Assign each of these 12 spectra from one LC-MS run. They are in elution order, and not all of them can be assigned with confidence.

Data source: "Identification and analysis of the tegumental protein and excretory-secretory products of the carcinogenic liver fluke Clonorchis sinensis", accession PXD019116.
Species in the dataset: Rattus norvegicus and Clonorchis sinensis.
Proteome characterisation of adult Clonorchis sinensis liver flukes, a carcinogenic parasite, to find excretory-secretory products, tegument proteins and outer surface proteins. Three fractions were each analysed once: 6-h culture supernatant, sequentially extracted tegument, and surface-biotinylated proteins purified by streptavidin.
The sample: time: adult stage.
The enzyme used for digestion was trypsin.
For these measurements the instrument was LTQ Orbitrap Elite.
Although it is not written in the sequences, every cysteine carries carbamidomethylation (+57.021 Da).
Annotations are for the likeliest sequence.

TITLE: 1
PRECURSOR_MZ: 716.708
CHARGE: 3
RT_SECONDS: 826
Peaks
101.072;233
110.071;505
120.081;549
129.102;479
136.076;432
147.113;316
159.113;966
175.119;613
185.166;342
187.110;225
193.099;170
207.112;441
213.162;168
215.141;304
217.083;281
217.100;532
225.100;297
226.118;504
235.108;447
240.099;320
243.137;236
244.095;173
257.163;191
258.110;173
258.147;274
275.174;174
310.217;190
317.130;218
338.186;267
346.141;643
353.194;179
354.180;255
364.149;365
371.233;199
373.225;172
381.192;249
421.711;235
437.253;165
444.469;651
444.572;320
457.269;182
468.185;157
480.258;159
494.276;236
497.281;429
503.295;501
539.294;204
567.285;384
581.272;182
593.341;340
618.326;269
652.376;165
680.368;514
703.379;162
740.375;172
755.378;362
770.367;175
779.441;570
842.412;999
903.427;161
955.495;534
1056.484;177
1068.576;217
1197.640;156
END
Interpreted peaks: 147.113 = y1 +K, 275.174 = y2 +Q, 903.427 = y7, 187.110 = b2 +SV, 567.285 = b6, 680.368 = b7 +I, 779.441 = b8 +V, 129.102 = y1-H2O, 257.163 = y2-H2O, 258.147 = y2-NH3, 226.118 = b3-H2O, 494.276 = b10-NH3++, 159.113 = a2, 539.294 = a6, 652.376 = a7, 354.180 = int PQQ, 437.253 = int VSHI, 101.072 = imm Q, 110.071 = imm H
Peptide call: SVGVSHIVPQQLNEQEQQK
Reliability: 0.90
Also possible: none
Chemical formula: C91H150N28O32
Monoisotopic mass: 2147.0971 Da
Bond coverage: 7 of 18
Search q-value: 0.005
Peptide ends: one end was not made by the enzyme
Order taken from the database: S1-V2, G3-H6, P9-L12, N13-Q17

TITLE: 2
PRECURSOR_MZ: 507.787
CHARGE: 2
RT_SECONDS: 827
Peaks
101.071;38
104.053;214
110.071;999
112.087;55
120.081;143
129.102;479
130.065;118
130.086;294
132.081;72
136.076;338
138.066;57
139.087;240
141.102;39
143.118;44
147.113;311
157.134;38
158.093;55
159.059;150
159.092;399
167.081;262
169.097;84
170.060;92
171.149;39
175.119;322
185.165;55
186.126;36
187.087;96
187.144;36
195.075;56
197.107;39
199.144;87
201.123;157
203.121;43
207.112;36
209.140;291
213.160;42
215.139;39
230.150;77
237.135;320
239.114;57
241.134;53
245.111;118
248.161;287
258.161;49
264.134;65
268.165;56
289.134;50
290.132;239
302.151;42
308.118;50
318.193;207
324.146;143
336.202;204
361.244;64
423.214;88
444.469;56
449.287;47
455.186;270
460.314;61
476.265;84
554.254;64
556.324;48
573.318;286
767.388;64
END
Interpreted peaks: 147.113 = y1 +K, 248.161 = y2 +T, 361.244 = y3 +I, 460.314 = y4 +V, 455.186 = b3 +MWH, 554.254 = b4 +V, 129.102 = y1-H2O, 130.086 = y1-NH3, 230.150 = y2-H2O, 290.132 = a2, 336.202 = int HVV, 423.214 = int WHV, 449.287 = int HVVI, 104.053 = imm M, 110.071 = imm H, 159.092 = imm W
Peptide call: MWHVVITK as its M+1 isotope
Reliability: 0.98
Also possible: none
Chemical formula: C48H76N12O10S
Monoisotopic mass: 1012.5528 Da
Bond coverage: 5 of 7
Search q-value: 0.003
Order taken from the database: M1-H3

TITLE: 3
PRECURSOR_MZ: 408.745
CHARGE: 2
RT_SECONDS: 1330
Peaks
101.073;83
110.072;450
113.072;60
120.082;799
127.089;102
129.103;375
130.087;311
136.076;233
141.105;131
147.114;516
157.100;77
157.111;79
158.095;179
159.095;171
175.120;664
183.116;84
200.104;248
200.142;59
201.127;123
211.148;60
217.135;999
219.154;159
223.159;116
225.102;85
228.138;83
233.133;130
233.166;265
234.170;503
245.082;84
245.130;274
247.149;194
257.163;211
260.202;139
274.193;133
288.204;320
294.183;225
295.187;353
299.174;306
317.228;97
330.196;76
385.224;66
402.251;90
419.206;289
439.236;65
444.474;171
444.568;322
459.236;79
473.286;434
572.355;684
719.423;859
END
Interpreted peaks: 175.120 = y1 +R, 274.193 = y2 +V, 402.251 = y3 +Q, 473.286 = y4 +A, 572.355 = y5 +V, 719.423 = y6 +F, 245.130 = b2 +PF, 157.111 = y1-H2O, 158.095 = y1-NH3, 257.163 = y2-NH3, 385.224 = y3-NH3, 217.135 = a2, 200.104 = int AQ, 200.142 = int QV-CO, 228.138 = int QV, 299.174 = int VAQ, 101.073 = imm Q, 120.082 = imm F
Peptide call: PFVAQVR
Reliability: 0.99
Also possible: none
Chemical formula: C38H61N11O9
Monoisotopic mass: 815.4654 Da
Bond coverage: 6 of 6
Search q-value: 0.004
Peptide ends: one end was not made by the enzyme
Order taken from the database: none

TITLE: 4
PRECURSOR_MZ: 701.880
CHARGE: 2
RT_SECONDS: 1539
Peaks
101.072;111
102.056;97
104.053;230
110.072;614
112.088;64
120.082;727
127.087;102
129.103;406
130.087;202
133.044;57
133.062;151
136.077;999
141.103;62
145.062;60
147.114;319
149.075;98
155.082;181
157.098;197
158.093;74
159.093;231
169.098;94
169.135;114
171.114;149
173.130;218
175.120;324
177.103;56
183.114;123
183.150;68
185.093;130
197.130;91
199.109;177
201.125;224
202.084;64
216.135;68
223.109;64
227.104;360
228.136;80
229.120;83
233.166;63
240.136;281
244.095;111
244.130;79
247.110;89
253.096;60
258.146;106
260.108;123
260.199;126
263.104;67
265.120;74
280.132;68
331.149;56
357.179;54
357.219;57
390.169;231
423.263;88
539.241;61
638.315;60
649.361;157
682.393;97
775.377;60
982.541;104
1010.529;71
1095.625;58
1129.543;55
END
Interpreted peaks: 133.062 = y1 +N, 280.132 = y2 +F, 201.125 = b2 +SL, 682.393 = b6, 1010.529 = b9 +EQA, 263.104 = y2-NH3, 183.114 = b2-H2O, 173.130 = a2, 982.541 = a9, 101.072 = imm Q, 102.056 = imm E, 112.088 = imm R-NH3, 120.082 = imm F
Peptide call: SLRPLDEQAIFN
Reliability: 0.80
Also possible: something unlisted (confidence 0.20)

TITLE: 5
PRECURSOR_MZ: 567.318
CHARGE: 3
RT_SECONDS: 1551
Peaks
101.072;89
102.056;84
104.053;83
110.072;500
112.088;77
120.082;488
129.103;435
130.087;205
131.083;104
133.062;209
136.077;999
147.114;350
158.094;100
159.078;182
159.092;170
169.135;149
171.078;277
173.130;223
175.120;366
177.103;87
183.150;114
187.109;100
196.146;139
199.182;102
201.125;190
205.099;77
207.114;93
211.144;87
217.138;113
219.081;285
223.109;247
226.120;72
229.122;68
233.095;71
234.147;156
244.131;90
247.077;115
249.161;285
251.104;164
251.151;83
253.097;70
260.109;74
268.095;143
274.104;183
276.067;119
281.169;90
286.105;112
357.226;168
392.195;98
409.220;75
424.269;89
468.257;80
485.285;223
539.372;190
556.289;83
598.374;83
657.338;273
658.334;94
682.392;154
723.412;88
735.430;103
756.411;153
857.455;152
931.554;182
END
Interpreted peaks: 175.120 = y1 +R, 485.285 = y4 +PNV, 598.374 = y5 +I, 735.430 = y6 +H, 931.554 = y8 +PV, 158.094 = y1-NH3, 468.257 = y4-NH3, 249.161 = a2, 102.056 = imm E, 110.072 = imm H, 112.088 = imm R-NH3, 136.077 = imm Y
Peptide call: LYSYIEPVHIPNVR
Reliability: 0.80
Also possible: something unlisted (confidence 0.20)

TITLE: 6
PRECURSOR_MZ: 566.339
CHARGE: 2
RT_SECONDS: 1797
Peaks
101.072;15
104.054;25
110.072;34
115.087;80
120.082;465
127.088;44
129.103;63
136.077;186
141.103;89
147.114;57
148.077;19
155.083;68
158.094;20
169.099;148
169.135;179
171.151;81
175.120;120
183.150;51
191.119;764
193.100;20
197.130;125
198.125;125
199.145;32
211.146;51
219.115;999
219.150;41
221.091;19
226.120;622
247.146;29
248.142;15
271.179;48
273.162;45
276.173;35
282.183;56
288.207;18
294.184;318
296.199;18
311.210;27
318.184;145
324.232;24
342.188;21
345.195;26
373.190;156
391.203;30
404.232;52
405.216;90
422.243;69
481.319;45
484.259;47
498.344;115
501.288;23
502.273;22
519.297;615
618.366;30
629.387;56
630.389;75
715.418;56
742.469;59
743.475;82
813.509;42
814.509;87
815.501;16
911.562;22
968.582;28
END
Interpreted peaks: 147.114 = y1 +K, 294.184 = y2 +F, 422.243 = y3 +Q, 519.297 = y4 +P, 618.366 = y5 +V, 715.418 = y6 +P, 219.115 = b2 +AF, 318.184 = b3 +V, 129.103 = y1-H2O, 276.173 = y2-H2O, 404.232 = y3-H2O, 405.216 = y3-NH3, 501.288 = y4-H2O, 502.273 = y4-NH3, 191.119 = a2, 169.135 = int VP-CO, 171.151 = int VV-CO, 197.130 = int VP, 198.125 = int PQ-CO, 199.145 = int VV, 219.150 = int FV-CO, 226.120 = int PQ, 247.146 = int FV, 296.199 = int VVP, 373.190 = int PQF, 101.072 = imm Q, 120.082 = imm F
Peptide call: AFVVPVPQFK
Reliability: 0.99
Also possible: none
Chemical formula: C57H86N12O12
Monoisotopic mass: 1130.6488 Da
Bond coverage: 8 of 9
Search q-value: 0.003
Peptide ends: one end was not made by the enzyme
Order taken from the database: A1-F2

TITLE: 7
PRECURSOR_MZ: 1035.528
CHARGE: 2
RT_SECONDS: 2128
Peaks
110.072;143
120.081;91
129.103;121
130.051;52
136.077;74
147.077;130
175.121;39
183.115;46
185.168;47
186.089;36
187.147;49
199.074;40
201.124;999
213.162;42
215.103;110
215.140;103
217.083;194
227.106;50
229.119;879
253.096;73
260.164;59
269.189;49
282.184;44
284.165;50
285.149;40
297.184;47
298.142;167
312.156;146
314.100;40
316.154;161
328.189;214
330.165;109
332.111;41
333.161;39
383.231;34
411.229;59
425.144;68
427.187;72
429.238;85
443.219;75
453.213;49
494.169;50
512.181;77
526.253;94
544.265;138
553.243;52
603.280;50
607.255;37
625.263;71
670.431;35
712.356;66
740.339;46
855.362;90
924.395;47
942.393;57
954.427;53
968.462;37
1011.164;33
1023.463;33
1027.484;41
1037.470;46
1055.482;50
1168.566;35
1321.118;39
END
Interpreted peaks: 147.077 = y1 +Q, 260.164 = y2 +L, 229.119 = b2 +DL, 328.189 = b3 +V, 443.219 = b4 +D, 544.265 = b5 +T, 130.051 = y1-NH3, 526.253 = b5-H2O, 201.124 = a2, 187.147 = int TL-CO, 199.074 = int DT-H2O, 213.162 = int LV, 215.103 = int VD, 215.140 = int TL, 217.083 = int DT, 253.096 = int DH, 298.142 = int VDT-H2O, 316.154 = int VDT, 425.144 = int GDHD, 429.238 = int LVDT, 453.213 = int HDSL, 110.072 = imm H
Peptide call: DLVDTLVSNTKGDHDSLLQ
Reliability: 0.75
Also possible: something unlisted (confidence 0.25)

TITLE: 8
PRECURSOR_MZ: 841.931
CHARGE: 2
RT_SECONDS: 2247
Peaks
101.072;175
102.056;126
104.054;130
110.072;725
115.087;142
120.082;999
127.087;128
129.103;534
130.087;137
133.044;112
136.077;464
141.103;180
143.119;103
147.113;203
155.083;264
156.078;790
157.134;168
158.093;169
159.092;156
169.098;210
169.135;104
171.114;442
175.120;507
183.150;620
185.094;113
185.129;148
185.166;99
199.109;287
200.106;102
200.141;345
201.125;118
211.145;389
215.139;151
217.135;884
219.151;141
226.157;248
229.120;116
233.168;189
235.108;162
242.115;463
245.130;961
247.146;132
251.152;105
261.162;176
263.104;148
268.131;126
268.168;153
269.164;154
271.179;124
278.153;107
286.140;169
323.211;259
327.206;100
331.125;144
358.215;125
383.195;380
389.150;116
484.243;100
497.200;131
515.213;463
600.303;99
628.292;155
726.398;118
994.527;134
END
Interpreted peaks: no ion series assigned
Peptide call: unidentified

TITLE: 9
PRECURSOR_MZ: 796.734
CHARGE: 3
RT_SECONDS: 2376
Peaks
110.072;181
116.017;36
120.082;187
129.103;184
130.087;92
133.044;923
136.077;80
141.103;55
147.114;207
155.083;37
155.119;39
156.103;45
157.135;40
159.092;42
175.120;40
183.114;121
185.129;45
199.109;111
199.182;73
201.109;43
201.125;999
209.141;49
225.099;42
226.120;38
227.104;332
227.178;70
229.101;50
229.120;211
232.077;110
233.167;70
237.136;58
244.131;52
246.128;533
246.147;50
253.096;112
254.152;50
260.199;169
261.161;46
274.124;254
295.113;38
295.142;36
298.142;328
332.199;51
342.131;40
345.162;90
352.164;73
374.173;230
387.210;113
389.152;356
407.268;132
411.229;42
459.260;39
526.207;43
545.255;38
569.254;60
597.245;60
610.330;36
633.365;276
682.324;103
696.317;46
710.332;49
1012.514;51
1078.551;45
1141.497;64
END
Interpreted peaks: 147.114 = y1 +K, 260.199 = y2 +L, 407.268 = y3 +F, 633.365 = y5 +PE, 1078.551 = y9, 229.120 = b2 +DL, 389.152 = b3 +C, 129.103 = y1-H2O, 130.087 = y1-NH3, 201.125 = a2, 342.131 = int DPE, 345.162 = int LAC, 352.164 = int DHV, 374.173 = int PEF, 387.210 = int LCL, 110.072 = imm H, 120.082 = imm F, 133.044 = imm C(cam)
Peptide call: DLCLLACLDHVDKSDPEFLK
Reliability: 0.90
Also possible: none
Chemical formula: C104H166N26O34S2
Monoisotopic mass: 2387.1501 Da
Bond coverage: 7 of 19
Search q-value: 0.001
Peptide ends: one end was not made by the enzyme
Order taken from the database: D1-L2, L4-V11, D12-D15, P16-E17

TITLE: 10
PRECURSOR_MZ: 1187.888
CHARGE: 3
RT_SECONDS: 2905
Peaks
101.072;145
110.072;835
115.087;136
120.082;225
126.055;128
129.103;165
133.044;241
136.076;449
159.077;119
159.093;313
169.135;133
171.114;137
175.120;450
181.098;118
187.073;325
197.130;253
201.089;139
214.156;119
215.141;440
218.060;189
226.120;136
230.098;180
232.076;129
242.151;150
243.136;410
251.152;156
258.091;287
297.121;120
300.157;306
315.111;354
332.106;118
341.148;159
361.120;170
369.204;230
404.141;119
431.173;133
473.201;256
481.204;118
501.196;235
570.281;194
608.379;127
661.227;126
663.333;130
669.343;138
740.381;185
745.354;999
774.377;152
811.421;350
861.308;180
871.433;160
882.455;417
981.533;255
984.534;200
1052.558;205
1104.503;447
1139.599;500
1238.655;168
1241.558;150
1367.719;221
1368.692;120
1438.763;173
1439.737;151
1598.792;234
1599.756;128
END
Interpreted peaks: 175.120 = y1 +R, 369.204 = y3 +GH, 570.281 = y5 +SN, 669.343 = y6 +V, 740.381 = y7 +A, 811.421 = y8 +A, 882.455 = y9 +A, 981.533 = y10 +V, 1052.558 = y11 +A, 1139.599 = y12 +S, 1238.655 = y13 +V, 1367.719 = y14 +E, 1438.763 = y15 +A, 1598.792 = y16 +C, 187.073 = b2 +GE, 300.157 = b3 +I, 159.077 = a2, 171.114 = int AV, 201.089 = int AE, 215.141 = int EI-CO, 218.060 = int GC, 230.098 = int PC-CO, 232.076 = int CA, 242.151 = int AVA, 243.136 = int EI, 258.091 = int PC, 332.106 = int GCN, 361.120 = int CAE, 404.141 = int CGW, 431.173 = int GCNV, 501.196 = int PCGW, 661.227 = int PCGWC, 110.072 = imm H, 133.044 = imm C(cam), 136.076 = imm Y, 159.093 = imm W
Peptide call: GEIYAGCNVENAALPCGWCAEVSAVAAAVSNGHR as its M+1 isotope
Reliability: 0.65
Also possible: GEIYAGCN[+0.9840]VENAALPCGWCAEVSAVAAAVSNGHR (confidence 0.15); GEIYAGCNVEN[+0.9840]AALPCGWCAEVSAVAAAVSNGHR (confidence 0.10)
A deamidated peptide is hard to tell from a heavier isotope of the unmodified one.

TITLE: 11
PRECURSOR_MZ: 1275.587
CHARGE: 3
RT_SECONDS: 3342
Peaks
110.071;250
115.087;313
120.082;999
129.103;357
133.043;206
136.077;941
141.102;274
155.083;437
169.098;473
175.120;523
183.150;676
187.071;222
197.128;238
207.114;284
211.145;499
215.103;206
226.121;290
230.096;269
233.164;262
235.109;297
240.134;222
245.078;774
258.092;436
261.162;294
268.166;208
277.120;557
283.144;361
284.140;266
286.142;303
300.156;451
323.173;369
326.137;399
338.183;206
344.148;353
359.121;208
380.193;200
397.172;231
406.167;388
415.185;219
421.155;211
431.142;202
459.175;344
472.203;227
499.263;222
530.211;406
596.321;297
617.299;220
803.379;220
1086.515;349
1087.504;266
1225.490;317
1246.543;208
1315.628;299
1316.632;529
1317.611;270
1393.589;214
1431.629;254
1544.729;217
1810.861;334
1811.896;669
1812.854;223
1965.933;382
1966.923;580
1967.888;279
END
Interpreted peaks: 175.120 = y1 +R, 617.299 = y5, 803.379 = y6 +W, 1086.515 = y8 +PW, 1246.543 = y9 +C, 1393.589 = y10 +F, 1965.933 = y16, 235.109 = b2 +AY, 1225.490 = b11, 207.114 = a2, 268.166 = int VPA, 421.155 = int PCY, 431.142 = int EEN[+0.9840]G, 120.082 = imm F, 133.043 = imm C(cam), 136.077 = imm Y, 1966.923 = y16 13C
Peptide call: AYEKTEEN[+0.9840]GSDPCYLVPAFSGLFCPWWQENAR as its M+2 isotope
Reliability: 0.85
Also possible: something unlisted (confidence 0.15)
Chemical formula: C172H240N42O54S2
Monoisotopic mass: 3821.6766 Da
Bond coverage: 9 of 31
Order taken from the database: A1-Y2, E3-D11, P12-V16, P17-L22, P25-W26, Q28-A31

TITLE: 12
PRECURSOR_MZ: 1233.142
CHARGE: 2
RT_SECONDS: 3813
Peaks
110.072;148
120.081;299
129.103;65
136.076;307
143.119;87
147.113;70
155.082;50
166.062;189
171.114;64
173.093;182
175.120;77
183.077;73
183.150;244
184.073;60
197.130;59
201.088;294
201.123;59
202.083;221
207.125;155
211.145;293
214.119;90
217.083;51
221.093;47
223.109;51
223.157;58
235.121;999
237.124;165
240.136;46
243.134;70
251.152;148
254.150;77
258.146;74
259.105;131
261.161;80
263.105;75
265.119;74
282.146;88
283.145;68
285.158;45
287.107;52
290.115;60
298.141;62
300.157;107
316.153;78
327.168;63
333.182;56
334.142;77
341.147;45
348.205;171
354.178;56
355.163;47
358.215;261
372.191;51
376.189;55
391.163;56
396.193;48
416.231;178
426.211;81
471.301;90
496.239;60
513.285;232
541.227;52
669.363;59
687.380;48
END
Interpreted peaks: 416.231 = y3 +HLF, 513.285 = y4 +P, 201.088 = b2 +EA, 300.157 = b3 +V, 261.161 = y2-H2O, 183.077 = b2-H2O, 282.146 = b3-H2O, 396.193 = b4-H2O, 541.227 = b6-NH3, 173.093 = a2, 240.136 = int SGI-H2O, 258.146 = int SGI, 259.105 = int NSG, 285.158 = int AVN, 334.142 = int ADF, 348.205 = int PHL, 358.215 = int PIF, 372.191 = int AVNS, 110.072 = imm H, 120.081 = imm F, 136.076 = imm Y
Peptide call: EAVNSGIADFYPIFLSEVPHLF
Reliability: 0.40
Also possible: something unlisted (confidence 0.60)